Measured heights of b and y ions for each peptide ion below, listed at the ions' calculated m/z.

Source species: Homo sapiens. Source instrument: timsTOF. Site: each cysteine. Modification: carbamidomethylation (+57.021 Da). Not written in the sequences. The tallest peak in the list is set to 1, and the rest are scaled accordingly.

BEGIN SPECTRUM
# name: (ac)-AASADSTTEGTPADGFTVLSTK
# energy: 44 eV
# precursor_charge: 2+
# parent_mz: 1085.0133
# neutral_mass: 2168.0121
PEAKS
335.193, 0.65 [y3]
448.277, 0.59 [y4]
458.188, 0.76 [b5]
545.220, 0.70 [b6]
547.345, 1.00 [y5]
646.268, 0.85 [b7]
648.393, 0.62 [y6]
747.316, 0.38 [b8]
795.461, 0.32 [y7]
852.483, 0.86 [y8]
876.358, 0.83 [b9]
933.380, 0.46 [b10]
1034.427, 0.70 [b11]
1038.547, 0.50 [y10]
1135.599, 0.61 [y11]
1236.647, 0.70 [y12]
1293.668, 0.40 [y13]
1422.711, 0.30 [y14]
1624.807, 0.52 [y16]
END SPECTRUM

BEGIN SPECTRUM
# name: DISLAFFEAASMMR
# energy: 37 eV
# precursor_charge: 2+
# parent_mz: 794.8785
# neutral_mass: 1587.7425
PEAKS
500.271, 0.36 [b5]
524.232, 0.28 [y4]
595.269, 0.32 [y5]
647.340, 0.63 [b6]
666.306, 0.43 [y6]
794.408, 0.53 [b7]
795.349, 0.73 [y7]
942.417, 0.18 [y8]
994.488, 0.24 [b9]
1089.486, 0.58 [y9]
1160.523, 1.00 [y10]
1360.639, 0.23 [y12]
END SPECTRUM

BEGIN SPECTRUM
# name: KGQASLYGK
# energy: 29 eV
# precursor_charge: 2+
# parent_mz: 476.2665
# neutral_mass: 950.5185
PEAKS
367.198, 0.95 [y3]
472.251, 0.69 [b5]
480.282, 0.21 [y4]
567.314, 1.00 [y5]
585.336, 0.76 [b6]
638.351, 0.39 [y6]
748.399, 0.40 [b7]
766.409, 0.34 [y7]
805.420, 0.36 [b8]
823.431, 0.71 [y8]
END SPECTRUM

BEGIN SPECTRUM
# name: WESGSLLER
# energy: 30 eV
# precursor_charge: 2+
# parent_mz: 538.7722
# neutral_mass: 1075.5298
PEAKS
304.162, 0.15 [y2]
316.129, 0.20 [b2]
403.161, 0.09 [b3]
417.246, 0.11 [y3]
530.330, 0.11 [y4]
547.215, 0.10 [b5]
617.362, 0.16 [y5]
660.299, 0.14 [b6]
674.383, 0.45 [y6]
761.415, 1.00 [y7]
890.458, 0.34 [y8]
END SPECTRUM

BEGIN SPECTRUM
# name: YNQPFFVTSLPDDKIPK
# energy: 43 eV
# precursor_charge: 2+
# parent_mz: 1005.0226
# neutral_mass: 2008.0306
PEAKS
244.166, 1.00 [y2]
278.114, 0.43 [b2]
357.250, 0.17 [y3]
406.172, 0.60 [b3]
485.345, 0.58 [y4]
503.225, 0.52 [b4]
600.372, 0.40 [y5]
650.293, 0.48 [b5]
797.362, 0.38 [b6]
812.451, 0.90 [y7]
896.430, 0.54 [b7]
925.535, 0.18 [y8]
997.478, 0.19 [b8]
1084.510, 0.24 [b9]
1113.615, 0.38 [y10]
1212.683, 0.24 [y11]
END SPECTRUM

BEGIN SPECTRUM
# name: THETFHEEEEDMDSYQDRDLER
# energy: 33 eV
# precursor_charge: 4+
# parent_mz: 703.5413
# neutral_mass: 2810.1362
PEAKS
239.114, 0.52 [b2]
304.162, 0.42 [y2]
368.156, 0.25 [b3]
402.204, 0.83 [y6^2+]
466.233, 0.51 [y7^2+]
469.204, 0.14 [b4]
506.212, 1.00 [b8^2+]
570.733, 0.57 [b9^2+]
591.281, 0.40 [y9^2+]
648.794, 0.80 [y10^2+]
692.768, 0.33 [b11^2+]
714.315, 0.20 [y11^2+]
758.288, 0.44 [b12^2+]
771.828, 0.19 [y12^2+]
836.349, 0.76 [y13^2+]
965.392, 0.37 [y15^2+]
1011.417, 0.69 [b8]
1029.913, 0.78 [y16^2+]
1098.443, 0.39 [y17^2+]
END SPECTRUM

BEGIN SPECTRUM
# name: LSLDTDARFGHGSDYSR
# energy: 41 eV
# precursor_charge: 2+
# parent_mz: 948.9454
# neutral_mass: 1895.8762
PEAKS
429.234, 1.00 [b4]
684.295, 0.75 [y6]
872.447, 0.79 [b8]
1025.443, 0.78 [y9]
1181.545, 0.54 [y10]
1468.656, 0.99 [y13]
END SPECTRUM

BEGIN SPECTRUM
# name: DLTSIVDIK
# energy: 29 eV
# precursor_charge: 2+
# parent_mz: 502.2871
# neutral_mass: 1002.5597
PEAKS
229.118, 0.27 [b2]
260.197, 0.28 [y2]
375.224, 0.36 [y3]
474.292, 0.19 [y4]
587.376, 0.19 [y5]
629.350, 0.30 [b6]
674.408, 0.32 [y6]
775.456, 1.00 [y7]
END SPECTRUM

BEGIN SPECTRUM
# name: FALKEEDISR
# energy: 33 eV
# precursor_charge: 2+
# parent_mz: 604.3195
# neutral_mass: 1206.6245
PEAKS
262.151, 1.00 [y2]
490.262, 0.91 [y4]
619.305, 0.48 [y5]
748.347, 0.58 [y6]
833.404, 0.53 [b7]
876.442, 0.35 [y7]
946.488, 0.46 [b8]
989.526, 0.56 [y8]
1060.563, 0.42 [y9]
END SPECTRUM

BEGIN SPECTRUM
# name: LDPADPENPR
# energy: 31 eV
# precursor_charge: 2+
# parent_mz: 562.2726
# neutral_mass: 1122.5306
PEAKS
326.171, 0.58 [b3]
386.215, 0.29 [y3]
397.208, 0.24 [b4]
512.235, 0.31 [b5]
515.257, 0.69 [y4]
612.310, 1.00 [y5]
727.337, 0.72 [y6]
798.374, 0.22 [y7]
895.427, 0.67 [y8]
END SPECTRUM

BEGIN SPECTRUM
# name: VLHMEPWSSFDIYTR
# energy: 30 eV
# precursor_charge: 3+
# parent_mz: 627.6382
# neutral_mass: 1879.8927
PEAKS
439.230, 0.28 [y3]
447.221, 1.00 [b7^2+]
481.259, 0.54 [b4]
552.314, 0.98 [y4]
607.787, 0.82 [b10^2+]
610.302, 0.98 [b5]
665.300, 0.41 [b11^2+]
667.341, 0.42 [y5]
707.354, 0.36 [b6]
814.409, 0.56 [y6]
893.434, 0.39 [b7]
901.441, 0.31 [y7]
980.466, 0.36 [b8]
988.473, 0.57 [y8]
1067.498, 0.42 [b9]
END SPECTRUM

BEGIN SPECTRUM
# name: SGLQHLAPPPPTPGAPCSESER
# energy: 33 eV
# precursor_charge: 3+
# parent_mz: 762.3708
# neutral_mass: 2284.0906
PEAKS
386.203, 0.84 [b4]
402.722, 0.83 [b8^2+]
432.679, 0.49 [y7^2+]
451.248, 0.45 [b9^2+]
499.775, 0.69 [b10^2+]
523.262, 0.25 [b5]
545.235, 1.00 [y10^2+]
598.825, 0.73 [b12^2+]
607.268, 0.43 [y5]
707.383, 0.28 [b7]
711.380, 0.23 [b15^2+]
741.338, 0.82 [y14^2+]
789.865, 0.43 [y15^2+]
804.436, 0.61 [b8]
864.352, 0.60 [y7]
901.489, 0.41 [b9]
992.410, 0.30 [y9]
1089.463, 0.61 [y10]
1190.511, 0.33 [y11]
1196.642, 0.32 [b12]
1287.563, 0.45 [y12]
1421.754, 0.48 [b15]
END SPECTRUM